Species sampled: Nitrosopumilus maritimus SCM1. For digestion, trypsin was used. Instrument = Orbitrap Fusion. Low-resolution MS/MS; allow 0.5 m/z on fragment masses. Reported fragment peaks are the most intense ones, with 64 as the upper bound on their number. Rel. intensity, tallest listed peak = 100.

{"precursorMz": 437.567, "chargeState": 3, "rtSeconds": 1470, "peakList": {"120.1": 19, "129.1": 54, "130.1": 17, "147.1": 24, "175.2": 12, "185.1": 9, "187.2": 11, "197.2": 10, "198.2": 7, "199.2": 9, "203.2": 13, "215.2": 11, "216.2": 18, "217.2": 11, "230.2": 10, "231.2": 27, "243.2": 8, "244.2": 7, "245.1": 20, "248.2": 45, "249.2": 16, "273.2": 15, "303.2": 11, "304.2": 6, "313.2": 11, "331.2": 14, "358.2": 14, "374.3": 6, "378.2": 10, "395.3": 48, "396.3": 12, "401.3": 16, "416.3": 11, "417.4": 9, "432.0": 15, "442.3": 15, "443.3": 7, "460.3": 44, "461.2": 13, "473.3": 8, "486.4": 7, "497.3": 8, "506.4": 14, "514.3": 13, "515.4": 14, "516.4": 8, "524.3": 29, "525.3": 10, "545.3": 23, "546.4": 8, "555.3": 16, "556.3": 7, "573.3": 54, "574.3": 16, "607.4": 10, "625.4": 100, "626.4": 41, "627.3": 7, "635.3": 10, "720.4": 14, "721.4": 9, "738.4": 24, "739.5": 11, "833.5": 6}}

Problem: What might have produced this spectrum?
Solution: {"SKDEILTEFTK": 0.99}

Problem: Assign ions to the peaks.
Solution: immonium F at 120.1 | y1-H2O at 129.1 | y1 at 147.1 | b2-NH3 at 199.2 | b2 at 216.2 | y2-H2O at 230.2 | y2 at 248.2 | a3 at 303.2 | y5 2+ or b3-H2O at 313.2 | b3 at 331.2 | y3-NH3 at 378.2 | y3 at 395.3 | y3 M+1 at 396.3 | b4-H2O at 442.3 | b4 at 460.3 | b4 M+1 at 461.2 | y4-H2O at 506.4 | y4 at 524.3 | y4 M+1 at 525.3 | b5-H2O at 555.3 | b5 at 573.3 | b5 M+1 at 574.3 | y5 at 625.4 | y5 M+1 at 626.4 | y6 at 738.4 | y6 M+1 at 739.5 | y7-H2O at 833.5

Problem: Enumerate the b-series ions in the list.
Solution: b2, b3, b4 and b5.

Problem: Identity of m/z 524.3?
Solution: The ion at m/z 524.3 is y4, corresponding to the last 4 residues (EFTK), charge 1+.

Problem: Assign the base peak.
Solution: It is y5 at m/z 625.4: the last 5 residues (TEFTK), charge 1+.